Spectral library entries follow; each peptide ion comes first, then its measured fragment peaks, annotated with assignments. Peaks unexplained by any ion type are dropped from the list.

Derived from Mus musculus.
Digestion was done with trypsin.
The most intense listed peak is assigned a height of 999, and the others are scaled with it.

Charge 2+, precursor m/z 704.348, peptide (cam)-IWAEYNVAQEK
<pre>
329.194(153) (a2)
387.180(60) (y3-NH3)
428.224(239) (b3)
478.191(48) (int(AEYN))
557.274(290) (b4)
574.315(47) (y5)
610.777(101) (y10-NH3(2+))
688.357(39) (y6)
834.370(126) (b6)
851.417(417) (y7)
962.454(52) (y8-H2O)
980.461(377) (y8)
1051.495(999) (y9)
1237.579(98) (y10)
1238.572(105) (y10 isotope)
</pre>
Estimated confidence: fairly confident, 90%